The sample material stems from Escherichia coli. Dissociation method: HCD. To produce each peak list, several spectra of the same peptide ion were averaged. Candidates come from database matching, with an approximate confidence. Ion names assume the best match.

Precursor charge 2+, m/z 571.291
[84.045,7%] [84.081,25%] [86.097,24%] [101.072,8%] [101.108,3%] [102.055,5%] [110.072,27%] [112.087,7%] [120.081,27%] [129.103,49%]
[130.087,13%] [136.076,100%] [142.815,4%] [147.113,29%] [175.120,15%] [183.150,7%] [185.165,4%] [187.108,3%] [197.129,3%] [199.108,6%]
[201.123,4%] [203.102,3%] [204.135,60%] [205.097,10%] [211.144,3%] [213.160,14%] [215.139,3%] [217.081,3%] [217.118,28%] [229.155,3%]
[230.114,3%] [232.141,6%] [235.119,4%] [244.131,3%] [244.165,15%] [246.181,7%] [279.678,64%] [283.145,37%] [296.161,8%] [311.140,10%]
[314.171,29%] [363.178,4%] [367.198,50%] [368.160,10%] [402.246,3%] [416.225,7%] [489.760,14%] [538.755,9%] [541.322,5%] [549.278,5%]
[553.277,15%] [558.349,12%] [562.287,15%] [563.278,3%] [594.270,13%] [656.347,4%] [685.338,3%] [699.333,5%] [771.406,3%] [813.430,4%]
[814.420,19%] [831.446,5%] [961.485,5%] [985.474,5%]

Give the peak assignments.
imm L/I = 86.097; imm R-NH3 = 112.087; imm F = 120.081; imm Y = 136.076; y1 = 175.120; FG internal = 205.097; TD internal = 217.081; y2 = 232.141; y5^2 = 279.678; a2 = 283.145; b2 = 311.140; b3 = 368.160; y8^2 = 416.225; y9^2 = 489.760; y5-NH3 = 541.322; y5 = 558.349; precursor-H2O^2 = 562.287; y6-NH3 = 656.347; y8-H2O = 813.430; y8-NH3 = 814.420; y8 = 831.446; y9-NH3 = 961.485

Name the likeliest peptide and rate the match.
YFGTDGIRGR, probability 0.99

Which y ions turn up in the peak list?
y1, y2, y5, y8 and y9.

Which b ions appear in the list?
b2 and b3.

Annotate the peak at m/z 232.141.
m/z 232.141 is identified as y2, representing the last 2 residues (GR), charge 1+.